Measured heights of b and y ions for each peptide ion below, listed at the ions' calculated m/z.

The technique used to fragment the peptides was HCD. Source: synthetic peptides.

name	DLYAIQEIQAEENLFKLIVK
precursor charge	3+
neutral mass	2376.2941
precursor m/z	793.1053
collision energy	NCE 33
1431.821 17% y12
1303.762 32% y11
1232.725 17% y10
1145.584 12% b10
1103.682 12% y9
993.567 17% y17++
974.640 5% y8
958.049 23% y16++
901.507 32% y15++
837.477 27% y14++
833.404 5% b7
772.956 20% y13++
747.513 18% y6
716.414 23% y12++
652.385 7% y11++
600.444 8% y5
472.349 20% y4
463.219 63% b4
392.182 95% b3
359.265 17% y3
246.181 45% y2
229.118 100% b2
147.113 43% y1

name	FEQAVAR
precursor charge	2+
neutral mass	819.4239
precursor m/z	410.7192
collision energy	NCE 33
673.363 43% y6
544.320 100% y5
416.262 51% y4
345.224 66% y3
277.118 18% b2
246.156 27% y2
175.119 81% y1

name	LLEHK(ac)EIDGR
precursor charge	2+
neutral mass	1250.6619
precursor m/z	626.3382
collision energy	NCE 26
1138.585 1% y9
1025.501 32% y8
1020.536 62% b8
905.509 9% b7
896.458 31% y7
792.425 13% b6
759.400 42% y6
663.382 18% b5
589.294 33% y5
569.796 45% y9++
513.254 62% y8++
493.277 15% b4
460.251 12% y4
448.733 76% y7++
380.203 1% y6++
356.218 4% b3
347.167 11% y3
232.140 100% y2
227.175 21% b2
175.119 3% y1

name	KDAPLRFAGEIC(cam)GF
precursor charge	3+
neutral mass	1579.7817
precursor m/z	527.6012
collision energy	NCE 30
1198.658 4% b11
1085.574 13% b10
956.531 3% b9
899.510 2% b8
828.473 1% b7
708.359 25% b13++
681.404 2% b6
679.848 32% b12++
599.833 58% b11++
543.291 100% b10++
478.769 5% b9++
450.259 3% b8++
383.138 22% y3
315.166 5% b3
244.129 5% b2
223.108 73% y2
166.086 82% y1

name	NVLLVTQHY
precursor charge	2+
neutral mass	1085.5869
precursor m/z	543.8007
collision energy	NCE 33
873.483 76% y7
760.399 58% y6
647.315 58% y5
548.246 49% y4
539.355 2% b5
447.199 13% y3
440.287 7% b4
327.203 60% b3
319.140 100% y2
214.119 98% b2
182.081 7% y1

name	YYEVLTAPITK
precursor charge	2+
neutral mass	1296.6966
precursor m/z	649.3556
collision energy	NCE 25
1134.641 6% y10
971.577 65% y9
842.535 46% y8
840.414 2% b7
769.377 4% b6
743.466 82% y7
668.329 7% b5
630.382 79% y6
567.824 3% y10++
555.245 28% b4
529.334 33% y5
486.292 2% y9++
458.297 60% y4
456.177 91% b3
372.237 3% y7++
361.245 1% y3
327.134 100% b2
248.160 11% y2
147.113 5% y1

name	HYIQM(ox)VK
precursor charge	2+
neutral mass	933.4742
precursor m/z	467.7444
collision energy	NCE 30
797.423 100% y6
788.376 14% b6
689.308 20% b5
634.359 79% y5
542.272 41% b4
521.275 19% y4
414.214 6% b3
393.217 17% y3
345.157 24% b5++
301.130 77% b2
271.640 24% b4++
246.181 14% y2
147.113 54% y1

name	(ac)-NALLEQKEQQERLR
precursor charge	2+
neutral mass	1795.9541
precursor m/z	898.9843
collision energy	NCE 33
1622.850 5% b13
1456.787 6% y11
1343.703 10% y10
1214.660 7% y9
1086.601 9% y8
968.505 12% b8
958.506 9% y7
829.464 17% y6
820.958 22% y13++
785.439 15% y12++
728.897 9% y11++
711.367 4% b6
672.355 11% y10++
607.834 42% y9++
583.309 6% b5
543.804 12% y8++
454.266 28% b4
444.304 22% y3
341.182 100% b3
288.203 20% y2
228.098 96% b2
175.119 48% y1